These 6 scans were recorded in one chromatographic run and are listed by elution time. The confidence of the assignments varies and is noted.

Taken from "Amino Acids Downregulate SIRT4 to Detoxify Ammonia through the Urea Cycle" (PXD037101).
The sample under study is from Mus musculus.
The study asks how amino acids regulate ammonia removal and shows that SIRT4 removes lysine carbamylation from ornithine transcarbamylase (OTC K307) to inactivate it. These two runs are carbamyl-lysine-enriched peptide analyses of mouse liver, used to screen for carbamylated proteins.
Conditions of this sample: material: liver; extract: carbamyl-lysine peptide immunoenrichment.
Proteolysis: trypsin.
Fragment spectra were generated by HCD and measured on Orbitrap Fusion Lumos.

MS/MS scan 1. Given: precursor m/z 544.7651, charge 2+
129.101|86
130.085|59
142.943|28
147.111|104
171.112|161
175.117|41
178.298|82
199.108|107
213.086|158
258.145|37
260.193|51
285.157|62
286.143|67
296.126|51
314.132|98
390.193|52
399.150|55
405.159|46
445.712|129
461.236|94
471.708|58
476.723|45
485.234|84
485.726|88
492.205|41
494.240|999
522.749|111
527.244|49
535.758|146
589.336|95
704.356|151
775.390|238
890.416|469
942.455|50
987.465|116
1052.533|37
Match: TPDADKANEK
Certainty: near certain
Source protein: Heat shock protein 105 kDa (Hsph1, Q61699)
Explained peaks:
y9++: 494.240
y8: 890.416
y7: 775.390
a2: 171.112
internal-PD: 213.086
y6: 704.356
parent-H2O++: 535.758
y8++: 445.712
y9: 987.465
b2: 199.108
y1: 147.111
b3: 314.132
y5: 589.336
y4: 461.236
y9-NH3++: 485.726
y1-H2O: 129.101
y9-H2O++: 485.234
a3: 286.143
y1-NH3: 130.085
b9++: 471.708
internal-PDAD: 399.150
y3: 390.193
b3-H2O: 296.126
internal-PDADK: 527.244
y2-H2O: 258.145

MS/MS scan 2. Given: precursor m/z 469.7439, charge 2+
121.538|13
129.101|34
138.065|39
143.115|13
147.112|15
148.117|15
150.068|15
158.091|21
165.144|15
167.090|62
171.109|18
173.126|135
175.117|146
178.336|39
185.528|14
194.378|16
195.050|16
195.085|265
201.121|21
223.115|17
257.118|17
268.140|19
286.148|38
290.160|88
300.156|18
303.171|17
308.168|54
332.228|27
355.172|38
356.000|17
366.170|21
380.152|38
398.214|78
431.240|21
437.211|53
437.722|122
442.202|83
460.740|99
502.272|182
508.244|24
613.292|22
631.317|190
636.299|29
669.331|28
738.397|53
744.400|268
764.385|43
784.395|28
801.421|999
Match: HGLEAQQR
Certainty: near certain
Source protein: Protein Hook homolog 2 (Hook2, Q7TMK6)
Explained peaks:
y7: 801.421
y6: 744.400
b2: 195.085
y5: 631.317
y4: 502.272
y1: 175.117
parent-H2O++: 460.740
b3-H2O: 290.160
a2: 167.090
b3: 308.168
b4: 437.211
y2-NH3: 286.148
b6: 636.299
y7-NH3: 784.395
b5: 508.244
y5-H2O: 613.292
y3: 431.240
y1-NH3: 158.091
internal-GLE: 300.156
y2: 303.171

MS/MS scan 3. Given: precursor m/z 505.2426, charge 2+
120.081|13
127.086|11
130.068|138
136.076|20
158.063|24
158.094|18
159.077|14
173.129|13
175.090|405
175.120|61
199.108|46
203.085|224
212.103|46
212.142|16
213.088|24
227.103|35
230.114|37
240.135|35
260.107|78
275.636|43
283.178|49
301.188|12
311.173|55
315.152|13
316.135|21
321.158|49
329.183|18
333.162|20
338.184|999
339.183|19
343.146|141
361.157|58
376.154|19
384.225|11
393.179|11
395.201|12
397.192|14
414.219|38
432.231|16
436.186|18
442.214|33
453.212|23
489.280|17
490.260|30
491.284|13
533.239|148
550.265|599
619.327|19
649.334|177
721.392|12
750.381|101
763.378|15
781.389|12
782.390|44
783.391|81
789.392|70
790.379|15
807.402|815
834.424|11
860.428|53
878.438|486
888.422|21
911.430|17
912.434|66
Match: MAGTVPDYR
Certainty: near certain
Source protein: Glycine N-acyltransferase-like protein (Gm4952, Q5FW57)
Explained peaks:
y2: 338.184
y7: 807.402
y4: 550.265
y8: 878.438
a2: 175.090
b2: 203.085
y5: 649.334
y4-NH3: 533.239
b4-H2O: 343.146
y6: 750.381
b3: 260.107
y7-H2O: 789.392
y1: 175.120
b4: 361.157
y8-H2O: 860.428
y2-NH3: 321.158
internal-AGT-H2O: 212.103
y4++: 275.636
internal-AGT: 230.114
b5-H2O: 442.214
internal-PD: 213.088
y3: 453.212
immonium Y: 136.076
a4: 333.162
internal-PDY: 376.154
y1-NH3: 158.094
y3-NH3: 436.186
internal-AGTV: 329.183
y7-NH3: 790.379
internal-GT: 159.077
y7-H2O++: 395.201

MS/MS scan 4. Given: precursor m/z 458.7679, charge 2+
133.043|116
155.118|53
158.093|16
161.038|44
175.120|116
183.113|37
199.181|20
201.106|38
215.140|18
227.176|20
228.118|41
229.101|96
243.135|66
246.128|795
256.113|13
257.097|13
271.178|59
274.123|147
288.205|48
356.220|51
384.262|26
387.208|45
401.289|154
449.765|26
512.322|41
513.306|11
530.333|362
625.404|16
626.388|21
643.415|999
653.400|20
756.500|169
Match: C(+57.02)LLEILR
Certainty: near certain
Source protein: Glucokinase regulatory protein (Gckr, Q91X44)
Explained peaks:
y5: 643.415
a2: 246.128
y4: 530.333
y6: 756.500
y3: 401.289
b2: 274.123
y1: 175.120
a1: 133.043
internal-LE: 243.135
y2-NH3: 271.178
internal-LLE: 356.220
y2: 288.205
b3: 387.208
y4-H2O: 512.322
parent-H2O++: 449.765
y3-NH3: 384.262
y5-NH3: 626.388
internal-LL: 227.176
internal-LL-CO: 199.181
internal-LE-CO: 215.140
y1-NH3: 158.093
y5-H2O: 625.404
b2-H2O: 256.113
y4-NH3: 513.306

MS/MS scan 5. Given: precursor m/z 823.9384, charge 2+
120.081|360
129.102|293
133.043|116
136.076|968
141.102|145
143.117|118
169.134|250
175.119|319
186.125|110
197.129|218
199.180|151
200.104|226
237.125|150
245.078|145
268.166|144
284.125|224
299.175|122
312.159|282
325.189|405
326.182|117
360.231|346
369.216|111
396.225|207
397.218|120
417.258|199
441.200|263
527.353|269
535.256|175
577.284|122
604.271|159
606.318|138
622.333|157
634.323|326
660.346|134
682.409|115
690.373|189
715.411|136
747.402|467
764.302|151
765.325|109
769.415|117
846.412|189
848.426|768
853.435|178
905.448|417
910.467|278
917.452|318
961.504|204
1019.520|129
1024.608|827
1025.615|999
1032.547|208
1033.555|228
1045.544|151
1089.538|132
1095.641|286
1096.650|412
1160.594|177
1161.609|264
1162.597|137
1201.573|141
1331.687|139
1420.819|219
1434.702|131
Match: TTAVTQWEQRWIK
Certainty: toss-up
Explained peaks:
b8: 917.452
y1-H2O: 129.102
y7: 1045.544
b10: 1201.573

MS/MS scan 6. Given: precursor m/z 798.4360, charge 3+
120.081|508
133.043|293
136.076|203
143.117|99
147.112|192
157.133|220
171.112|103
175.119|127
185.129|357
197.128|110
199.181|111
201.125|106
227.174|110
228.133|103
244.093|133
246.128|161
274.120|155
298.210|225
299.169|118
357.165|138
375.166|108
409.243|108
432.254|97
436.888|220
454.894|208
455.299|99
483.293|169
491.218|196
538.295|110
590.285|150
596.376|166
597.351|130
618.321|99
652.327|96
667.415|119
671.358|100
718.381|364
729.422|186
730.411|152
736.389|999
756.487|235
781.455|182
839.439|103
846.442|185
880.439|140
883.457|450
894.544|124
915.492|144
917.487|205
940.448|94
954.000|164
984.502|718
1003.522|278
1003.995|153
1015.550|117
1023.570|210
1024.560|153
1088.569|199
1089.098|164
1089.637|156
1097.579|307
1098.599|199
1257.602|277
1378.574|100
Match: AILAGGLAGGIEIC(+57.02)ITFPTEYVK
Certainty: very likely
Source protein: Tricarboxylate transport protein, mitochondrial (Slc25a1, Q8JZU2)
Explained peaks:
y6: 736.389
y8: 984.502
immonium F: 120.081
y7: 883.457
y6-H2O: 718.381
b2: 185.129
y9: 1097.579
immonium C(cam): 133.043
y10: 1257.602
b3: 298.210
a2: 157.133
b12: 1023.570
immonium Y: 136.076
y1: 147.112
b10: 781.455
b6: 483.293
b7: 596.376
internal-IC(+57.02)-CO: 246.128
internal-IC(+57.02): 274.120
internal-PTEYV: 590.285
b11: 894.544
b8: 667.415
internal-LAGG: 299.169
internal-IL-CO: 199.181
y4: 538.295
internal-IL: 227.174
internal-C(+57.02)IT: 375.166
y3: 409.243
internal-GL: 171.112
internal-GGL: 228.133
internal-GL-CO: 143.117
a6: 455.299